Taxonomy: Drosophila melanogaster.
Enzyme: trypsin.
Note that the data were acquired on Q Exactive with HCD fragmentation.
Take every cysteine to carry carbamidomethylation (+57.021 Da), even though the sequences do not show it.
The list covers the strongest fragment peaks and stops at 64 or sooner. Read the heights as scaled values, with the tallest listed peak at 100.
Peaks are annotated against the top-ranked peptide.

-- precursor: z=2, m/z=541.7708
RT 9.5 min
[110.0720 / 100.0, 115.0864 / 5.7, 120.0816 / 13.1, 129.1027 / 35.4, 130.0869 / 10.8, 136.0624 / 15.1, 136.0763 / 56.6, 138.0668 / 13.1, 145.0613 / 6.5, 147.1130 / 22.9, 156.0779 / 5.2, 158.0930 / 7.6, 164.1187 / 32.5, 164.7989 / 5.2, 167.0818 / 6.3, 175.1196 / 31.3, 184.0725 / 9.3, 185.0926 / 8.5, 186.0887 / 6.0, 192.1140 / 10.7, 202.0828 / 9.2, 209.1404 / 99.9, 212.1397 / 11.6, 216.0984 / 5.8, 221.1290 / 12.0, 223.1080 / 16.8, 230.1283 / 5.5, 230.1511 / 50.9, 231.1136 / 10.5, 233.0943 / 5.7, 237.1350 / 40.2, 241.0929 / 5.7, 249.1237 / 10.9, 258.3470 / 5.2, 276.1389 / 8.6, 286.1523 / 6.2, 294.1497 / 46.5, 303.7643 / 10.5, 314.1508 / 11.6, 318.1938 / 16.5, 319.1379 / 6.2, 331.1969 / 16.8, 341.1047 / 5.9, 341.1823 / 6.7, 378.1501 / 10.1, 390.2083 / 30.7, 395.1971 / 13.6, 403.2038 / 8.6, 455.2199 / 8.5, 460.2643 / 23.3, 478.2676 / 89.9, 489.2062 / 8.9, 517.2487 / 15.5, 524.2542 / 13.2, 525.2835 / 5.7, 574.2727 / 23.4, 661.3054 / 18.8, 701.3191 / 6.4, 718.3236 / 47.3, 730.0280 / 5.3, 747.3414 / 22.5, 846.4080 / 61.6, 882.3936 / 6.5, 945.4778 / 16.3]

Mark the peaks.
ion	m/z
y1	175.1196
y3	390.2083
y7	747.3414
y8	846.4080
y9	945.4778
b2	237.1350
y1-NH3	158.0930
y2-NH3	286.1523
b3-H2O	318.1938
a2	209.1404
imm. H	110.0720

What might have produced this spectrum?
HVVGQGDSQR
Confidence in the match: confident

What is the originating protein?
CG13422 protein (CG13422, A0ZX43), residues 117 to 126.

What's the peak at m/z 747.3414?
Assignment for m/z 747.3414: y7, i.e. the last 7 residues (GQGDSQR), charge 1+.

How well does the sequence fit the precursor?
The calculated value is m/z 541.7705, and the resulting error is +0.5 ppm.